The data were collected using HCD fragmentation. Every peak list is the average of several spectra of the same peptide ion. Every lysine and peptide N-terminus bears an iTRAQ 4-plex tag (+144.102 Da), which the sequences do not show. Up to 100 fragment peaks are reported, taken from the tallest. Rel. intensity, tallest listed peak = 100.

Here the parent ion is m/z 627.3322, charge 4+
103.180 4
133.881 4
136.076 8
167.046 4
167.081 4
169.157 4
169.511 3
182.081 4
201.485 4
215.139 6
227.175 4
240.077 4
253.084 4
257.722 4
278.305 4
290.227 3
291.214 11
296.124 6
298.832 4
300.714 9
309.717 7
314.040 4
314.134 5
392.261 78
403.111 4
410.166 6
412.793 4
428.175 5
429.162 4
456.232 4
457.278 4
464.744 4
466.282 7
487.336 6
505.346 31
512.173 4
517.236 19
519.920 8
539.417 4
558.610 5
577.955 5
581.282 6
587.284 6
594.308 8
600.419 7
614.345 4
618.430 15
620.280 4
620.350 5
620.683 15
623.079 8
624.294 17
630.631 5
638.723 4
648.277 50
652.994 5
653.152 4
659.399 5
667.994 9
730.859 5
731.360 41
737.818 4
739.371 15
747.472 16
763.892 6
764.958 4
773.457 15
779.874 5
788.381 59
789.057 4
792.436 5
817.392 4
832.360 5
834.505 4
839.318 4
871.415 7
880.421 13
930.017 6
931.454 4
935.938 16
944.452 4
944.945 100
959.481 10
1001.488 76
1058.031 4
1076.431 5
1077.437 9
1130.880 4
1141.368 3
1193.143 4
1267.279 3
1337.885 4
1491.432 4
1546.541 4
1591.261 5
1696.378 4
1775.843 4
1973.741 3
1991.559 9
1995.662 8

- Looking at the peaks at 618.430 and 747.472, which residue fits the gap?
  It works out to 129.042, which fits glutamate (E) (residue mass 129.043).

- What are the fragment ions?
  215.139: int(IT)
227.175: int(LI)
291.214: y1
296.124: int(PSE-H2O)
300.714: y4-H2O++
309.717: y4++
314.134: int(PSE)
392.261: y2
428.175: int(NPSE)
429.162: int(PSED)
457.278: y7-H2O++
466.282: y7++
487.336: y3-H2O
505.346: y3
517.236: b3
600.419: y4-H2O
618.430: y4
620.280: a4
620.350: y14+++
623.079: precursor-NH3++++
648.277: b4
659.399: y9++
731.360: b10++
747.472: y5
773.457: y11++
779.874: b11-NH3++
788.381: b11++
832.360: b6
834.505: y6
871.415: b13-H2O++
880.421: b13++
930.017: y14++
935.938: b14-H2O++
944.945: b14++
1001.488: b15++
1058.031: b16++
1076.431: b8

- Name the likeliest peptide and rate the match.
  * ENEMPSEDLKNPSELITK (prob. 99%)

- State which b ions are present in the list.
  b3, b4, b6, b8, b10, b11, b13, b14, b15 and b16.

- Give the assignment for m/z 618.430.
  The ion observed at m/z 618.430 is y4. It represents the last 4 residues (LITK), charge 1+.

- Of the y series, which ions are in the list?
  y1, y2, y3, y4, y5, y6, y7, y9, y11 and y14.